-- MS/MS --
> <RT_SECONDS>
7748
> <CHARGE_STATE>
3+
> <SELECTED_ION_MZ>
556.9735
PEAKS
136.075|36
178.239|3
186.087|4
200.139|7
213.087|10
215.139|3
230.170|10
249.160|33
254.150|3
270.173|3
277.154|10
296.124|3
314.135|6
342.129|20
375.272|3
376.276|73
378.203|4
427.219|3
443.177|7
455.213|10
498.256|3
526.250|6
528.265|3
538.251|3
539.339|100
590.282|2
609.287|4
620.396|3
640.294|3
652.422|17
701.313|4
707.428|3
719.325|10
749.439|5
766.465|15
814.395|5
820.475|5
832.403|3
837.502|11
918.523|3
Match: YITPDELANLYK(+229.16)
Confidence: 0.99
Modifications: a TMT 6/10/11-plex tag on K12
Precursor error: +0.8 ppm
Intensity explained: 92%
Backbone bonds with an ion: 9 of 11
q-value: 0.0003
Protein match: phosphopyruvate hydratase (ENO1, A0ABI8AHC4)
Position in protein: 270-281
Order taken from the database: Y1-I2, P4-D5
Fragment matches:
539.34  y(2)+
376.28  y(1)+
136.08  Y immonium
249.16  a(2)+
342.13  PDE internal
652.42  y(3)+
766.47  y(4)+
837.50  y(5)+
719.33  b(6)+
230.17  tag ion
277.15  b(2)+
455.21  PDEL internal
213.09  PD internal
443.18  TPDE internal
314.14  TPD internal
526.25  PDELA internal
820.48  y(5)-NH3+
749.44  y(4)-NH3+
814.40  b(7)-H2O+
701.31  b(6)-H2O+
186.09  AN internal
378.20  b(3)+
215.14  IT internal
832.40  b(7)+
640.29  PDELAN internal
270.17  y(2)++
296.12  TPD-H2O internal
427.22  ITPD internal
590.28  b(5)+

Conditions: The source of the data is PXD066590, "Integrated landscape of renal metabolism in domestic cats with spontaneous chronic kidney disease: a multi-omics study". Sample from Felis catus. Conditions of this sample: material: kidney medulla. For digestion, trypsin was used. The instrument used was Orbitrap Fusion Lumos.